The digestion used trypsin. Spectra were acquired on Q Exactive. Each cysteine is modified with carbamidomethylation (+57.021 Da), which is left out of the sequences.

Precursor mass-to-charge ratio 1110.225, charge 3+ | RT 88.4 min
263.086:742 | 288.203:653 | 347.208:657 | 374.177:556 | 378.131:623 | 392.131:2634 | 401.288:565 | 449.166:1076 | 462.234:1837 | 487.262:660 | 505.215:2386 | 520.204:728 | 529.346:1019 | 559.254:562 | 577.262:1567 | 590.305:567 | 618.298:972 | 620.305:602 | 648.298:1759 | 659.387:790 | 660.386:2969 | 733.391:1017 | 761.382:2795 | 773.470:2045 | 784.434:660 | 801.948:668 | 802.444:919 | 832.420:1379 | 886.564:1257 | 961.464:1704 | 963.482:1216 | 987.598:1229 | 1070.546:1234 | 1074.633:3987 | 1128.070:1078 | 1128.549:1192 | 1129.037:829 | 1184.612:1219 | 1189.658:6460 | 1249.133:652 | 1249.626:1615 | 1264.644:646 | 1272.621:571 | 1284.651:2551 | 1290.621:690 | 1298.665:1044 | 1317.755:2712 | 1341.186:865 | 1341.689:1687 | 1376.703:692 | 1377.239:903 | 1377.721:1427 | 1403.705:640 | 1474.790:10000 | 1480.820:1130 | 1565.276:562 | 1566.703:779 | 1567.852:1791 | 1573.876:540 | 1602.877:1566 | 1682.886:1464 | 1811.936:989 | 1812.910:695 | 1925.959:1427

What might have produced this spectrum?
1. KAFDDAIAELDTLNEDSYKDSTLIMQLLR [99%]

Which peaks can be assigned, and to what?
- 288.203: y2
- 347.208: b3
- 378.131: int. FDD
- 401.288: y3
- 449.166: int. AFDD
- 462.234: b4
- 529.346: y4
- 559.254: b5-H2O
- 577.262: b5
- 620.305: a6
- 648.298: b6
- 659.387: y11++
- 660.386: y5
- 733.391: a7
- 761.382: b7
- 773.470: y6
- 784.434: y13++
- 832.420: b8
- 886.564: y7
- 961.464: b9
- 963.482: y16++
- 987.598: y8
- 1070.546: y18++
- 1074.633: y9
- 1128.070: y19++
- 1184.612: y20++
- 1189.658: y10
- 1249.133: y21++
- 1249.626: y21++ iso1
- 1272.621: b12-H2O
- 1284.651: y22++
- 1290.621: b12
- 1317.755: y11
- 1341.186: y23++
- 1341.689: y23++ iso1
- 1376.703: y24++
- 1403.705: b13
- 1480.820: y12
- 1565.276: y27++
- 1567.852: y13
- 1682.886: y14
- 1811.936: y15
- 1925.959: y16
Probable co-eluting peptide: MMELLKPLSEVISGIQEFR (2+), giving b2 263.086, b3 392.131, b4 505.215, b5 618.298, y13 1474.790, y14 1602.877